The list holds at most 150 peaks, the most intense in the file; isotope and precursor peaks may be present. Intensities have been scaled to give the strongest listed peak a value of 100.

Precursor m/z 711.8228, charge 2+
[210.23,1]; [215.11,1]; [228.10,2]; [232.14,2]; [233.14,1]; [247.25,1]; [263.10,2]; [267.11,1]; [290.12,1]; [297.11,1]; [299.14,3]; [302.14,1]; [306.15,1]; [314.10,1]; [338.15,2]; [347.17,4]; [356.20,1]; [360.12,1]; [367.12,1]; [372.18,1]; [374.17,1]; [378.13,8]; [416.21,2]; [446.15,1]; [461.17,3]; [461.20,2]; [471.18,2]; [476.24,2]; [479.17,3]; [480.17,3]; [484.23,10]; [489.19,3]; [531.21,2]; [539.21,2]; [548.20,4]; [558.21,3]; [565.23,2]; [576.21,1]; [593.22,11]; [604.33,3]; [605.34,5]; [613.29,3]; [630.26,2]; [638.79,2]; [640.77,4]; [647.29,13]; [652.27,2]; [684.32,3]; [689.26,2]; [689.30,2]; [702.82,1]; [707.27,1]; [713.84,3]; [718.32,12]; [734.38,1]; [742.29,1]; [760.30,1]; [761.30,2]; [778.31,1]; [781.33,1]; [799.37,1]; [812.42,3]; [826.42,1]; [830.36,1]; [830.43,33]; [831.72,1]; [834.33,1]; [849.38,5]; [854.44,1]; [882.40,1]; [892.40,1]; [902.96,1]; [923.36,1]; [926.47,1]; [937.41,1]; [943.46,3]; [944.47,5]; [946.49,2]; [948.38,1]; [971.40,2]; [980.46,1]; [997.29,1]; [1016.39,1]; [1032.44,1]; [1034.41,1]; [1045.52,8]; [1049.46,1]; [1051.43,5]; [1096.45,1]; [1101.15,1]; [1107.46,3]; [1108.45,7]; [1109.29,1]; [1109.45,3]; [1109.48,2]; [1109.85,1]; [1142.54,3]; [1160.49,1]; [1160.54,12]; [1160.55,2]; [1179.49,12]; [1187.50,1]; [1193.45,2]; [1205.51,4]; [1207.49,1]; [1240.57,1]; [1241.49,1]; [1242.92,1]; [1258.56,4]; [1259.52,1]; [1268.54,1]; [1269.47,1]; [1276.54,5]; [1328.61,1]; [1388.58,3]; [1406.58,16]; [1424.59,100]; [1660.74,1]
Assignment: FDDTNPEKEEAK (prob. 99%)
PTMs: none
Source protein: Glutamine--tRNA ligase (QARS1, P47897)
Position in protein: 302-313
Taxon: Homo sapiens
Neutral mass: 1421.631 Da
Order not fixed by the main ion series: F1-D2, P6-E7
Peak identities:
  830.43 y7
  1160.54 y10
  593.22 b5
  378.13 b3
  1045.52 y9
  944.47 y8
  1276.54 b11
  1205.51 b10
  1258.56 y11-NH3
  461.17 b4-H2O
  604.33 y5
  812.42 y7-H2O
  1142.54 y10-H2O
  613.29 int. PEKEE
  684.32 int. PEKEEA
  479.17 b4
  476.24 y4
  630.26 b11-NH3++
  263.10 b2
  446.15 int. DDTN
  926.47 y8-H2O
  702.82 precursor-H2O++
  1187.50 b10-H2O
  360.12 b3-H2O
  1259.52 b11-NH3

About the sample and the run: Taxon: Homo sapiens. enzyme=trypsin. Mass spectrometer: timsTOF Pro. Charge deconvolution was applied to those fragments whose charge was readable.